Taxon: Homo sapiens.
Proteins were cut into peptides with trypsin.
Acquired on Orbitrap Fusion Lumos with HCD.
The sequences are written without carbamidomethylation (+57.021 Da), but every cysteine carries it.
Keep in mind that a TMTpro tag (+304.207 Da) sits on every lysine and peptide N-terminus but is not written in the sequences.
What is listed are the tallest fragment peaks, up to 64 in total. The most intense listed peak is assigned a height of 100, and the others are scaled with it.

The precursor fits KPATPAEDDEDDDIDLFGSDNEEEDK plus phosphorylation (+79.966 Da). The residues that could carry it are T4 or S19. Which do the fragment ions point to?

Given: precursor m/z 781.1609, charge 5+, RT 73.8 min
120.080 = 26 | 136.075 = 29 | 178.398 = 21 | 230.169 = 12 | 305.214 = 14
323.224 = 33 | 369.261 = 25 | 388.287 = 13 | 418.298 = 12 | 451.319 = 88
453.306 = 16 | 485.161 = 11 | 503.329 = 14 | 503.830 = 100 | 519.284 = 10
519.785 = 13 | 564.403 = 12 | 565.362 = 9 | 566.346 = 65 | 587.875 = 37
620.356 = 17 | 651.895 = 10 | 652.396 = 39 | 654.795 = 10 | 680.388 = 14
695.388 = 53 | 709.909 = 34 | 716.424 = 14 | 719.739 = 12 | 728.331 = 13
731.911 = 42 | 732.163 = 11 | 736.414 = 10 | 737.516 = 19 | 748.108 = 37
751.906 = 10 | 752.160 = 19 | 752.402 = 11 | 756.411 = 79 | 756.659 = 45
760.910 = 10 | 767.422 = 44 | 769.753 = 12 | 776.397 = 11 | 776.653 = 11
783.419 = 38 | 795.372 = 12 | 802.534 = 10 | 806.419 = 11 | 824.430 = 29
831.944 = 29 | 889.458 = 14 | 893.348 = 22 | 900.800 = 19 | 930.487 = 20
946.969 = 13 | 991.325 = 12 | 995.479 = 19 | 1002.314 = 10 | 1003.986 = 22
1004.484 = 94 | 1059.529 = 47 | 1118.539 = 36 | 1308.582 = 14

Site = S19; peptide = KPATPAEDDEDDDIDLFGS[+79.9663]DNEEEDK. The assignment to S19 agrees with b4++ at 503.830, b9++ at 767.422 and b13++ at 1004.484, while the assignment to T4 does not.

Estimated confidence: secure
Matched peaks:
120.08  immonium F
305.21  cleaved tag
369.26  b1++
451.32  y1
453.31  b3++
503.83  b4++
566.35  y2
587.88  b6++
652.40  b7++
654.80  y9-H3PO4++
695.39  y3
709.91  b8++
728.33  y10-H3PO4++
737.52  b1
767.42  b9++
806.42  y4-H2O
824.43  y4
831.94  b10++
889.46  b11++
946.97  b12++
995.48  b13-H2O++
1004.48  b13++
1118.54  b15++
1308.58  y9-H3PO4